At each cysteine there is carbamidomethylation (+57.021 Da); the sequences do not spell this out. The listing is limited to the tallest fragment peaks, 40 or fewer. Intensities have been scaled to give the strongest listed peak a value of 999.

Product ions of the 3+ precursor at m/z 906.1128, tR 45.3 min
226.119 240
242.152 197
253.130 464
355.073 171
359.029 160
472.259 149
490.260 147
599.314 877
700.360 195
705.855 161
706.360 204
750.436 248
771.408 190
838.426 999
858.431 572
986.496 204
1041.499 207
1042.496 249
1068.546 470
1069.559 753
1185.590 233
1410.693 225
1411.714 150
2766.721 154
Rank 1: DEIGALAAGNEPPAPQAQQSATPETPR
Probability correct: 90%
Modifications: none; Error: +2.4 ppm; Share of listed intensity explained: 62%; Bonds covered: 8 of 26; Protein: SPOR domain-containing protein (BruAb1_0890, Q57DM9); Organism: Brucella abortus; Neutral mass: 2715.317 Da; Order not shown by the fragments: D1-L6, A7-E11, P12-A14, P15-Q16, A17-Q18, T22-R27
Peak annotations: y6+ = 700.360; y7+ +A = 771.408; y8+ +S = 858.431; y9+ +Q = 986.496; y11+ +AQ = 1185.590; y13+ +PQ = 1410.693; y13++ = 705.855; y16++ +PPA = 838.426; b6+ = 599.314; b11+ = 1041.499; int(PQ) = 226.119; int(IGA) = 242.152; y13++ isotope = 706.360; b11+ isotope = 1042.496

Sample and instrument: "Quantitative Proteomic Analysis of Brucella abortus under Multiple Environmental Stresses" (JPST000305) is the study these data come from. Organism: Brucella abortus. Sample details: strain: 104-M; material: cells. Peptides were generated by digestion with trypsin. Acquisition was done on Q Exactive.